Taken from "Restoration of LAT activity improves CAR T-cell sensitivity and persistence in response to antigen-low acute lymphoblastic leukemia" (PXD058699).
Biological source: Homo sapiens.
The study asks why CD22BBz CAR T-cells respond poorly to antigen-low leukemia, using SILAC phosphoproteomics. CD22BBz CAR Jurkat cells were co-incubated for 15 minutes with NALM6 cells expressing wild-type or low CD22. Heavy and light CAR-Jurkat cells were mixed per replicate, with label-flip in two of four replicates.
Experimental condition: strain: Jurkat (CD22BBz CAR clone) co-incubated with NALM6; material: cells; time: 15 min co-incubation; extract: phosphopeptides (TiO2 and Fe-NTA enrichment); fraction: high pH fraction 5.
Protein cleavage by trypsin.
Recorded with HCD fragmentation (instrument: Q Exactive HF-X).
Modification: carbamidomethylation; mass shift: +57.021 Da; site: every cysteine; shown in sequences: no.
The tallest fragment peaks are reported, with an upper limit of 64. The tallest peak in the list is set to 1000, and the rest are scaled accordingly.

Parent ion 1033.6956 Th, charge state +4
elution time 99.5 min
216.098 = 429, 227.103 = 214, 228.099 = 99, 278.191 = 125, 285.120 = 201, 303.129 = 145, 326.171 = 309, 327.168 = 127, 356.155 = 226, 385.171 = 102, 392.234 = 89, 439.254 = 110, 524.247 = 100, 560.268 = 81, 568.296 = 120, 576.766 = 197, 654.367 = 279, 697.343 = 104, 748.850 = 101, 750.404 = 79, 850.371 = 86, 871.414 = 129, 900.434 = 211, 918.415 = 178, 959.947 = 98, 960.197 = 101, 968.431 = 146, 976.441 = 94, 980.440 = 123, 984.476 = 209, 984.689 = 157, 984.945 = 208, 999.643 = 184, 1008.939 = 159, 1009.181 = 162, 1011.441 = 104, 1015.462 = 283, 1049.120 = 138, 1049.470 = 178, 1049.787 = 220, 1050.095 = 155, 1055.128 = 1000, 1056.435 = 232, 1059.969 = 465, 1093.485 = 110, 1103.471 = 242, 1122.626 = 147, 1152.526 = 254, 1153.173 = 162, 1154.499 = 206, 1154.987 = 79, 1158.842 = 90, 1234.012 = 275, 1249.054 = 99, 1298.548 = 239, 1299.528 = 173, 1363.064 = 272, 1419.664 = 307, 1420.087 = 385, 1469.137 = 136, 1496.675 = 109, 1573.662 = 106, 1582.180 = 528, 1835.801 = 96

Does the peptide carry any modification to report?
Yes. Modification(s): phosphorylation on S8 and a heavy SILAC label on R37.

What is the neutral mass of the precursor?
The expression (m/z − 1.00728) × 4 evaluates to 4130.753 Da.

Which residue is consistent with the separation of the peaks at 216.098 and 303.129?
Gap: 87.031 | Match: serine (S) | Residue mass: 87.032

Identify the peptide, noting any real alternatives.
SQSASVES[+79.9663]IPEVLEECTSPADHSDSASVHDMDYVNPR[+6.0201]
How sure: probable

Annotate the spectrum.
{"216.10": "b(2)+", "227.10": "PE internal", "278.19": "y(2)+", "285.12": "b(3)-H2O+", "303.13": "b(3)+", "326.17": "PEV internal", "356.16": "b(4)-H2O+", "392.23": "y(3)+", "439.25": "IPEV internal", "560.27": "b(6)+", "568.30": "PEVLE internal", "576.77": "y(9)++", "654.37": "y(5)+", "697.34": "PEVLEE internal", "748.85": "y(13)++", "871.41": "b(9)-H3PO4+", "900.43": "y(7)+", "918.42": "y(16)++", "1011.44": "y(18)++", "1015.46": "y(8)+", "1055.13": "y(28)+++", "1059.97": "y(19)++", "1103.47": "y(20)++", "1152.53": "y(9)+", "1234.01": "y(22)++", "1298.55": "y(23)++", "1363.06": "y(24)++", "1469.14": "y(26)++", "1496.68": "y(13)+", "1573.66": "y(28)-NH3++", "1582.18": "y(28)++", "1835.80": "y(16)+"}

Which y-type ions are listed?
y2, y3, y5, y7, y8, y9, y13, y16, y18, y19, y20, y22, y23, y24, y26 and y28.

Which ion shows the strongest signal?
The peak at m/z 1055.128 is the ion y(28)+++, which here means the last 28 residues (PEVLEECTSPADHSDSASVHDMDYVNPR), charge 3+.